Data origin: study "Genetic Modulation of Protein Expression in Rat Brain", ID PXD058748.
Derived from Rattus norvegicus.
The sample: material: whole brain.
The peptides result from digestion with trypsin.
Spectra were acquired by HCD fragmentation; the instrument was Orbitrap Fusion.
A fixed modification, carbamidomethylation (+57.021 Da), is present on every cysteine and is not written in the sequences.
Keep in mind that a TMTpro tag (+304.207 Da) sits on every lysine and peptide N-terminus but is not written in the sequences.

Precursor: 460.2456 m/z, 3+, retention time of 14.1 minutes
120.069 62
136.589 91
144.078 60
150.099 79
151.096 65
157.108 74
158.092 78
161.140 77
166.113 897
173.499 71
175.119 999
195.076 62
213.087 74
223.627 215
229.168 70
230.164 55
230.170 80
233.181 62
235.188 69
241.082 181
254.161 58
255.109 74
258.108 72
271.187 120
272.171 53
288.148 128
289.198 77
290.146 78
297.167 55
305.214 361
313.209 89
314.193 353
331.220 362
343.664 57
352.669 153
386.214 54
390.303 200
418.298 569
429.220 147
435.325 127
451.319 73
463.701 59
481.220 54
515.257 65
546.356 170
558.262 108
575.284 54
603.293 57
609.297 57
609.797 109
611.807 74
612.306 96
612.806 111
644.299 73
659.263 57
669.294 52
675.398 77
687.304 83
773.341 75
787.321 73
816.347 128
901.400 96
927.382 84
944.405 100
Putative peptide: LQEEEDRR - high, 99%
Modifications: only the fixed ones
Theoretical neutral mass: 1377.7173 Da
Precursor mass error: -1.7 ppm
Matched intensity: 64%
Bonds covered: 7 of 7
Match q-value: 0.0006
Explained peaks:
120.069 62 ?
136.589 91 ?
144.078 60 ?
150.099 79 ?
151.096 65 ?
157.108 74 y1-H2O
158.092 78 y1-NH3
161.140 77 ?
166.113 897 y2++
173.499 71 ?
175.119 999 y1
195.076 62 ?
213.087 74 ?
223.627 215 y3++
229.168 70 ?
230.164 55 ?
230.170 80 ?
233.181 62 ?
235.188 69 ?
241.082 181 ?
254.161 58 ?
255.109 74 ?
258.108 72 internal QE
271.187 120 ?
272.171 53 ?
288.148 128 y4++
289.198 77 ?
290.146 78 ?
297.167 55 ?
305.214 361 intact tag
313.209 89 y2-H2O
314.193 353 y2-NH3
331.220 362 y2
343.664 57 y5-H2O++
352.669 153 y5++
386.214 54 ?
390.303 200 a1
418.298 569 b1
429.220 147 y3-NH3
435.325 127 ?
451.319 73 ?
463.701 59 ?
481.220 54 y7++
515.257 65 ?
546.356 170 b2
558.262 108 y4-NH3
575.284 54 y4
603.293 57 ?
609.297 57 ?
609.797 109 ?
611.807 74 ?
612.306 96 ?
612.806 111 ?
644.299 73 ?
659.263 57 ?
669.294 52 ?
675.398 77 b3
687.304 83 y5-NH3
773.341 75 ?
787.321 73 ?
816.347 128 y6-NH3
901.400 96 ?
927.382 84 ?
944.405 100 y7-NH3